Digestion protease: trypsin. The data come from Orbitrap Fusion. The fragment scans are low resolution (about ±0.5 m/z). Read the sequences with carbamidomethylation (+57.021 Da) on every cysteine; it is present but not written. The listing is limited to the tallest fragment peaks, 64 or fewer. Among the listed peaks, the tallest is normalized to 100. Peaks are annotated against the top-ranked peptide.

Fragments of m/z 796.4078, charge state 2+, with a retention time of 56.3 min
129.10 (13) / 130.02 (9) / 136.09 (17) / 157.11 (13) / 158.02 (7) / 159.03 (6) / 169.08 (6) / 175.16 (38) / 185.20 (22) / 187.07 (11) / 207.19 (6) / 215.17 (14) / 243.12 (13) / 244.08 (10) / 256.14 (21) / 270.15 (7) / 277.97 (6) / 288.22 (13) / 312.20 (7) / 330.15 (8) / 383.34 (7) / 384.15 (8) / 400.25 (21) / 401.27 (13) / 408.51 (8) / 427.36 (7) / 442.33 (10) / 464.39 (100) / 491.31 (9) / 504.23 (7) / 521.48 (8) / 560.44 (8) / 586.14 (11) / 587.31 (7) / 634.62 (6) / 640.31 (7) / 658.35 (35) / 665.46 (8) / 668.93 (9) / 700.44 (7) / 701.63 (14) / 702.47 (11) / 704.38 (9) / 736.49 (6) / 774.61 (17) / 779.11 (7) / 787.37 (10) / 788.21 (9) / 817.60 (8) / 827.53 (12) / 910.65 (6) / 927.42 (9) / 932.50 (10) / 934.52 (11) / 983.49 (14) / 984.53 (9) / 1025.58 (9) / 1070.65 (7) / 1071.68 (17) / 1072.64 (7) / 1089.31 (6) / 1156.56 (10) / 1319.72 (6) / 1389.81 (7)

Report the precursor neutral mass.
Subtract 1.00728 from the m/z and multiply the result by 2: 1590.801 Da.

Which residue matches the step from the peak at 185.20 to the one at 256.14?
A gap of 70.94 fits alanine (A), residue mass 71.04.

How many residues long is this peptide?
It contains 14 residues.

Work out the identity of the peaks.
y1+: 175.16
y4+: 504.23
y6+: 658.35
y8+: 927.42
y8++: 464.39
y11++: 668.93
y12++: 704.38
b2+: 185.20
b3+: 256.14
b6+: 665.46
b8+: 934.52
y2-H2O+: 288.22
y6-H2O+: 640.31
y8-NH3+: 910.65
y9-NH3+: 1025.58
y10-NH3+: 1156.56
y11-NH3+: 1319.72
b10-H2O+: 1070.65
y1-H2O+ or a2+: 157.11
p-H2O++: 787.37
imm. Y: 136.09

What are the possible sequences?
- ALAYMDLRPGTPMR (99%)

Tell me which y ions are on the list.
y1, y4, y6, y8, y11 and y12.

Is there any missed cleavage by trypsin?
None were missed.